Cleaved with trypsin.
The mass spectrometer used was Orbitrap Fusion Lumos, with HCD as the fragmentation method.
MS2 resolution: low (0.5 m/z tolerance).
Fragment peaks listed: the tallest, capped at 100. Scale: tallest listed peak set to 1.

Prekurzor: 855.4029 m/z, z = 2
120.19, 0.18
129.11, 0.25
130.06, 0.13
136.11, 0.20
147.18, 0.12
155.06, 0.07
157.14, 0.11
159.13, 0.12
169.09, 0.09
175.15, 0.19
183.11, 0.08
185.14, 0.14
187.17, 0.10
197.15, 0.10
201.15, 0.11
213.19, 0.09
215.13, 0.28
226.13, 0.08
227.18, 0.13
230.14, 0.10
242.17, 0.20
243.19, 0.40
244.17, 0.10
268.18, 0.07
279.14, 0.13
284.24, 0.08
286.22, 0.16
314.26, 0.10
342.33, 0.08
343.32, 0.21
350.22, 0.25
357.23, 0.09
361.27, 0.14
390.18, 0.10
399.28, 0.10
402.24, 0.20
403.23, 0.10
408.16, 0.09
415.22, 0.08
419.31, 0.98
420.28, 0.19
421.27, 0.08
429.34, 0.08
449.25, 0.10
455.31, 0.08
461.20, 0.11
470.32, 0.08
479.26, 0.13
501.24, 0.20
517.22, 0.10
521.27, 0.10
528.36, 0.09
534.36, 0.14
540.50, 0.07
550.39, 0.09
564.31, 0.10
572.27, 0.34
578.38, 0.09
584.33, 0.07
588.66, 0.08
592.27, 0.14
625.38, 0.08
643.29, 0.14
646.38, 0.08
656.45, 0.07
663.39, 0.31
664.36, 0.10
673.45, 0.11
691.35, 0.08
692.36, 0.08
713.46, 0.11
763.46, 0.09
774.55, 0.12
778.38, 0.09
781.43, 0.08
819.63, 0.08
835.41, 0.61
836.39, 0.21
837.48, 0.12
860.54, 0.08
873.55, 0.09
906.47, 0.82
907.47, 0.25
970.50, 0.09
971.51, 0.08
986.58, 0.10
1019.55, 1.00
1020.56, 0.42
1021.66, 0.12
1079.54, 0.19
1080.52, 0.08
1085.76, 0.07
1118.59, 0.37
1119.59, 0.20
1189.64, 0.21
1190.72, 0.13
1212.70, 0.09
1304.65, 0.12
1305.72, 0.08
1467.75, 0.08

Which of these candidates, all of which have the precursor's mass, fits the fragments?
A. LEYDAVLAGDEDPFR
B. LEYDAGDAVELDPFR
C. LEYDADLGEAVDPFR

A fits best.

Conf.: 99%
Ion assignments: F immonium 120.19; Y immonium 136.11; y1-H2O 157.14; y1 175.15; a2 215.13; b2 243.19; y3-NH3 402.24; y3 419.31; y3 M+1 420.28; b4 521.27; y4 534.36; a5 564.31; b5 592.27; y5-NH3 646.38; y5 663.39; y5 M+1 664.36; b6-H2O 673.45; b6 691.35; y6 778.38; y7 835.41; y7 M+1 836.39; y8 906.47; y8 M+1 907.47; y9 1019.55; y9 M+1 1020.56; y10 1118.59; y10 M+1 1119.59; y11 1189.64; y11 M+1 1190.72; y12 1304.65; y12 M+1 1305.72; y13 1467.75